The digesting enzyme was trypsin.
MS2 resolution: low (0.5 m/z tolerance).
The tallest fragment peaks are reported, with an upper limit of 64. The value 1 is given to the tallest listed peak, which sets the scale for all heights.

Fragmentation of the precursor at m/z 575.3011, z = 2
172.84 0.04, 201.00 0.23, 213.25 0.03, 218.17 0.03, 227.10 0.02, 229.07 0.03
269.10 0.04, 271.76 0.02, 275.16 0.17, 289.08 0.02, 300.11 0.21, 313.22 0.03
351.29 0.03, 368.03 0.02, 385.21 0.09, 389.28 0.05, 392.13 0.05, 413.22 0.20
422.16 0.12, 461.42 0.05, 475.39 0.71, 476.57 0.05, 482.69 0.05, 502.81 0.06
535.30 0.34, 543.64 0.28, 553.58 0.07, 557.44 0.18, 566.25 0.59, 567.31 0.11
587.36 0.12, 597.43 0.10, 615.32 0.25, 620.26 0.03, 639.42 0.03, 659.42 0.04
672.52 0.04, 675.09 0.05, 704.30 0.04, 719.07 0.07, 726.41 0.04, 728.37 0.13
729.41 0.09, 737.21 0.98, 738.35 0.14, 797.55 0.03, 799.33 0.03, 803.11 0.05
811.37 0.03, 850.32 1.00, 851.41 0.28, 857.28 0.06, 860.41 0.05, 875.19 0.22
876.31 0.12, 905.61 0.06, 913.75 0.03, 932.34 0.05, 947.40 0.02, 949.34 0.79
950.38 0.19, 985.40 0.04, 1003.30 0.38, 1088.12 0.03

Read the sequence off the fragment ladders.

Converting the precursor at m/z 575.3011 (2+) to neutral mass gives 1148.588 Da.

Reading from the C-terminal end, the y series starts at water plus a proton (19.018):
y2 218.17: +199.15 = tentatively A + K/Q, order unknown
y3 275.16: +56.99 = G
y4 422.16: +147.00 = possibly F, or M(+15.99)
y5 535.30: +113.14 = L/I
y(n) 737.21: +201.91 = tentatively A + M, or D + S, or T + T, order unknown
y(n) 850.32: +113.11 = L/I
y(n) 949.34: +99.02 = V
Last y ion to whole peptide (MH+): 200.25 = tentatively A + E, or L/I + S, or T + V, order unknown

The b series is read from the N-terminus and starts from a proton (1.007):
b2 201.00: +199.99 = tentatively A + E, or L/I + S, or T + V, order unknown
b3 300.11: +99.11 = V
b4 413.22: +113.11 = L/I
b(n) 615.32: +202.10 = tentatively A + M, or D + S, or T + T, order unknown
b(n) 728.37: +113.05 = L/I
b(n) 932.34: +203.97 = tentatively F + G, or G + M(+15.99), order unknown
b(n) 1003.30: +70.96 = A
From the last b ion up to MH+ less water: 128.28 = K/Q

So far the sequence reads <199.99>VL<202.10>L<147.00>GA(K/Q), with masses in place of the unread parts. Leu and Ile weigh the same, so both are written L.

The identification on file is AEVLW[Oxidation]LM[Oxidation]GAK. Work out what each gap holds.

199.99 Da is AE, whose residues add up to 200.080.
202.10 Da is W[Oxidation], whose residues add up to 202.074.
147.00 Da is M[Oxidation], whose residues add up to 147.035.
The peptide's calculated mass is 1148.590 Da.

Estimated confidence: high
Peak annotations:
ion	m/z
y2	218.17
y3	275.16
y4	422.16
y5	535.30
y6	737.21
y7	850.32
y8	949.34
y8(2+)	475.39
b2	201.00
b3	300.11
b4	413.22
b5	615.32
b6	728.37
b8	932.34
b9	1003.30
b7-H2O	857.28
b9-H2O	985.40
a4	385.21
prec-H2O(2+)	566.25
y6+i	738.35
y7+i	851.41
y8+i	950.38